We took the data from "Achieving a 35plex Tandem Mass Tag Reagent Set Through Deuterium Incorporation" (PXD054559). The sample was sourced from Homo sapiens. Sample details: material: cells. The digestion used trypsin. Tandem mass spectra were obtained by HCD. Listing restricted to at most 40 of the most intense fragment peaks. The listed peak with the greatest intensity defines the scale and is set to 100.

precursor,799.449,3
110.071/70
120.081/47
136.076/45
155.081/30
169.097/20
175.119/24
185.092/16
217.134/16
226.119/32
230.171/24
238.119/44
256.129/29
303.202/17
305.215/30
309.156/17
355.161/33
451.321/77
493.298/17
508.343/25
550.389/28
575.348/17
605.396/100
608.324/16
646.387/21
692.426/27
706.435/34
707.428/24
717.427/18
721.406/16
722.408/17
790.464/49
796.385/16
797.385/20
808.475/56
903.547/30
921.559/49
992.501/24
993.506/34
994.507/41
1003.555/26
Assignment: [+304.2071]-STLTTLPFPGAEANSPGK[+304.2071]
Estimated confidence: high, 90%
Modified residues: a TMTpro tag on the N-terminus and a TMTpro tag on K18
Chemical formula: C95[13C]14H176N22[15N]4O33
Bond coverage: 8 of 17
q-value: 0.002
From protein: Macrophage immunometabolism regulator (MACIR, Q96GV9)
Location: 11-28
Species: Homo sapiens
Precursor neutral mass: 2395.325 Da
Residues whose order the peaks leave open: S1-T2, L3-T4, P7-N14
Marked peaks:
imm(F)	120.081
int PG	155.081
int SP	185.092
int PGA	226.119
y3++	303.202
intact tag	305.215
int PGAE	355.161
y1+	451.321
b2+	493.298
y2+	508.343
y3+	605.396
y4+	692.426
b4+	707.428
b5-H2O+	790.464
b5+	808.475
b6-H2O+	903.547
b6+	921.559